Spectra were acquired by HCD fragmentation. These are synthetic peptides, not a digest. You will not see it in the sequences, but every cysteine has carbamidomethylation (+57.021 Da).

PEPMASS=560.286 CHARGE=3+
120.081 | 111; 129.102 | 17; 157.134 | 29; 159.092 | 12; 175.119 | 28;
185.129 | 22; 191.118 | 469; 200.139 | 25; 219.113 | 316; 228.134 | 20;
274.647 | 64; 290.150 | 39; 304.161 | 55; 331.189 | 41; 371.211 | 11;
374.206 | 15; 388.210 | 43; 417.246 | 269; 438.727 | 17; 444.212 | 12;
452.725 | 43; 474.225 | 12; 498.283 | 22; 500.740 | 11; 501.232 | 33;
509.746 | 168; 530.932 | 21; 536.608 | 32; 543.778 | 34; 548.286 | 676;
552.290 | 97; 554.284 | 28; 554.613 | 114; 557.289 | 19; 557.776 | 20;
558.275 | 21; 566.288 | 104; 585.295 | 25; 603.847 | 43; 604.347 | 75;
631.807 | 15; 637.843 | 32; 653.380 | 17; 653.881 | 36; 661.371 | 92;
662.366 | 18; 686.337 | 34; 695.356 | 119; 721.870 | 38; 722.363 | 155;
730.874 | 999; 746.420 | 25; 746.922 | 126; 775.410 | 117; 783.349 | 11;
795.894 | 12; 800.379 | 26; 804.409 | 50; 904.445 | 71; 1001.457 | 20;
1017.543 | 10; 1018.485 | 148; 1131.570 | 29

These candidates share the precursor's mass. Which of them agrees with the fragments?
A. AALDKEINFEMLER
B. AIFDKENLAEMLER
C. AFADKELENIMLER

Selected: C, AFADKELENIMLER. b and y ions matched in the spectrum: 10 for A, 10 for B and 21 for C.

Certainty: almost certain, 99%
Fragment annotation:
mz,ion
175.119,y1 +R
304.161,y2 +E
417.246,y3 +L
548.286,y4 +M
274.647,y4^2+
661.371,y5 +I
331.189,y5^2+
1017.543,y8 +LEN
637.843,y10^2+ +KE
695.356,y11^2+ +D
730.874,y12^2+ +A
804.409,y13^2+ +F
536.608,y13^3+
219.113,b2 +AF
290.150,b3 +A
904.445,b8
452.725,b8^2+
1018.485,b9 +N
509.746,b9^2+
1131.570,b10 +I
566.288,b10^2+
631.807,b11^2+ +M
721.870,y12-H2O^2+
722.363,y12-NH3^2+
795.894,y13-NH3^2+
444.212,b8-NH3^2+
1001.457,b9-NH3
500.740,b9-H2O^2+
501.232,b9-NH3^2+
557.289,b10-H2O^2+
557.776,b10-NH3^2+
191.118,a2
554.284,precursor-H2O^3+
554.613,precursor-NH3^3+
200.139,int(NI-CO)
228.134,int(NI)
120.081,imm F
558.275,b10-NH3^2+ iso1